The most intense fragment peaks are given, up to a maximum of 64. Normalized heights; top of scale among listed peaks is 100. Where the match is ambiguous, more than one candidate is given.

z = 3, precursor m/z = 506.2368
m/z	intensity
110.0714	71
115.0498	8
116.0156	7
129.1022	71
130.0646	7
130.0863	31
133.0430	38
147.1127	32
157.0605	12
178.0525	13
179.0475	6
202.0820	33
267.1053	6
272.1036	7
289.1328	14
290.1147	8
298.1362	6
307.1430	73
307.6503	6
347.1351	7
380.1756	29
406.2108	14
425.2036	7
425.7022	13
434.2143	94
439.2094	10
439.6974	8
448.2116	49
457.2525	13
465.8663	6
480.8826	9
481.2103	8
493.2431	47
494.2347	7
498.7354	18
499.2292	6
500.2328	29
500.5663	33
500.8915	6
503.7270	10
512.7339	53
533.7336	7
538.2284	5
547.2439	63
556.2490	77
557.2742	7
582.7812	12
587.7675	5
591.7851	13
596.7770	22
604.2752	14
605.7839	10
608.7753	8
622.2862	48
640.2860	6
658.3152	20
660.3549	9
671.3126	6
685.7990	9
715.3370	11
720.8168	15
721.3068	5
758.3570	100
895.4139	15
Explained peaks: b6 (758.36), b9++ (556.25), y2 (307.14), y1-H2O (129.10), immonium H (110.07), b9-H2O++ (547.24), b8++ (512.73), b7++ (448.21), y5 (622.29), y4 (493.24), immonium C(cam) (133.04), precursor-NH3+++ (500.57), b2 (202.08), y1 (147.11), y1-NH3 (130.09), precursor-H2O+++ (500.23), y6++ (380.18), b10-H2O++ (596.78), y10++ (658.32), b7 (895.41), y2-H2O (289.13), y5-H2O (604.28), y3 (406.21), b4 (457.25), y11++ (715.34), b10++ (605.78), b7-H2O++ (439.21), b8-H2O++ (503.73), b11++ (685.80), y2-NH3 (290.11), y9++ (608.78), b7-NH3++ (439.70), int. SVC(cam) (347.14), int. VRWD (557.27), int. HE (267.11)
Plausible peptides: {"SNVRWDHESVC(cam)K": 0.99}
Formula: C63H97N21O21S; Error: -0.2 ppm; Bond coverage: 10 of 11; Protein match: Luc7-like protein 3 (LUC7L3, O95232); Residues: 25-36; Measured neutral mass: 1515.689 Da

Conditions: The sample was prepared from Homo sapiens. The instrument was Q Exactive.